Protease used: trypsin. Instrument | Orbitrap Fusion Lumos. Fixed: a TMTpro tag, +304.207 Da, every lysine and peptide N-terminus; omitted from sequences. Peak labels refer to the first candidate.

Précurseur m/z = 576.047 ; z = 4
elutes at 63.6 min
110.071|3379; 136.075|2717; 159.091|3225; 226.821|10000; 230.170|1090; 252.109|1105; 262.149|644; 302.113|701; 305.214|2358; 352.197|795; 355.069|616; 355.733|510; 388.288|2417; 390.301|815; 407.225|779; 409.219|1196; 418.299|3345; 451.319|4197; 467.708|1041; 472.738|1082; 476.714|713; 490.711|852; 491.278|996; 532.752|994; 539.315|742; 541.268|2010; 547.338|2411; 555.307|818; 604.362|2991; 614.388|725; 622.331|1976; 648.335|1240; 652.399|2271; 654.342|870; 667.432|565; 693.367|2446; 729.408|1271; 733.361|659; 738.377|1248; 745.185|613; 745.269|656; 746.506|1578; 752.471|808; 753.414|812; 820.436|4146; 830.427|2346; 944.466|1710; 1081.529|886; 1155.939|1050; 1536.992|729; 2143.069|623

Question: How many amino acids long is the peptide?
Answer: The peptide has 17 residues.

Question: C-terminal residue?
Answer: Arginine (R).

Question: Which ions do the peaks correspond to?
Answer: 262.149 -> y(2) +SR, 409.219 -> y(3) +F, 622.331 -> y(5) +NV, 693.367 -> y(6) +A, 830.427 -> y(7) +H, 944.466 -> y(8) +N, 472.738 -> y(8)(2+), 1081.529 -> y(9) +H, 541.268 -> y(9)(2+), 648.335 -> y(11)(2+) +TI, 418.299 -> b(1) +L, 547.338 -> b(2) +E, 604.362 -> b(3) +G, 820.436 -> b(5) +TD, 532.752 -> y(9)-NH3(2+), 390.301 -> a(1), 252.109 -> int(HN), 302.113 -> int(DW), 352.197 -> int(TIH), 110.071 -> immonium H, 159.091 -> immonium W, 305.214 -> intact tag

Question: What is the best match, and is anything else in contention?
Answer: LEGTDWTIHNHANVFSR
Probability correct: 0.99

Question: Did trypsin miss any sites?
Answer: Zero missed sites.

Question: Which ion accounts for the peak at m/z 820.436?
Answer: m/z: 820.436 | Ion: b(5) | Description: the first 5 residues (LEGTD), charge 1+

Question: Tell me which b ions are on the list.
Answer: b1, b2, b3 and b5.